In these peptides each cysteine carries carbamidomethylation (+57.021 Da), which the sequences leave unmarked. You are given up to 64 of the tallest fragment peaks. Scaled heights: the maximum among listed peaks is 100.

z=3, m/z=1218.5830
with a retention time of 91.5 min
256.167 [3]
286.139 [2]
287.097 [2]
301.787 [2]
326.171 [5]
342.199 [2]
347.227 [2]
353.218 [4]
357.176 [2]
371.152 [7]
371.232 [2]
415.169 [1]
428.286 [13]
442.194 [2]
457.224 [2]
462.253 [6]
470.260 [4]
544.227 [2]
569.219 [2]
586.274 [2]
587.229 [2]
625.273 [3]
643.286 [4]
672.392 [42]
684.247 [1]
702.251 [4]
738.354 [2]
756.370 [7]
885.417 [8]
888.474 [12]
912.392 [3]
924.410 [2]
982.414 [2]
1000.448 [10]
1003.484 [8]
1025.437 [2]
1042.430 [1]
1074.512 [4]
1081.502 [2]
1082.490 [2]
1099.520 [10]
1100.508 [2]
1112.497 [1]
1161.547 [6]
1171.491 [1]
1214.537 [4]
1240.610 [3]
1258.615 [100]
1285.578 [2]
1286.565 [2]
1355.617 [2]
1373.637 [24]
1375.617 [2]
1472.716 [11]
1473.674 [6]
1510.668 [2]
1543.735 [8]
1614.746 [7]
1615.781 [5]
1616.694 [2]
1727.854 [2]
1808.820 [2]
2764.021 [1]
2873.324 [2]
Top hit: IEVDEGLEDVDANGANDGIIAAVDPSADSEPIDLSK [0.99]
Mods: none; Chemical formula: C153H245N39O64; Theoretical neutral mass: 3652.7116 Da; Precursor error: +4.3 ppm; Explained intensity: 79%; Bonds covered: 22 of 35; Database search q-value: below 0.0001; Protein match: Uncharacterized protein (SMACR_07382, A0A8S8ZNN9); Position in protein: 436-471; Neutral mass: 3652.727 Da
Interpreted peaks: 347.227 y3; 462.253 y4; 672.392 y6; 888.474 y8; 1003.484 y9; 1074.512 y10; 1161.547 y11; 1258.615 y12; 1373.637 y13; 1472.716 y14; 1543.735 y15; 1727.854 y17; 342.199 b3; 457.224 b4; 586.274 b5; 643.286 b6; 756.370 b7; 885.417 b8; 1000.448 b9; 1099.520 b10; 1214.537 b11; 1285.578 b12; 1240.610 y12-H2O; 1355.617 y13-H2O; 625.273 b6-H2O; 738.354 b7-H2O; 1081.502 b10-H2O; 1510.668 b15-NH3; 286.139 internal VDA; 287.097 internal NDG; 326.171 internal PID; 357.176 internal AAVD; 371.152 internal DPSA; 587.229 internal PSADSE

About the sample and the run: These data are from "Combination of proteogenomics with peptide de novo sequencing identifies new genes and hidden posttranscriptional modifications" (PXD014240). Taxonomy: Sordaria macrospora. Sample conditions: strain: R19027 (wild type); genotype: wild type; genome: PRJNA391581; material: mycelium; time: 7 days; medium: BMM liquid medium; method: trypsin digestion, pH 8. The protease used was trypsin.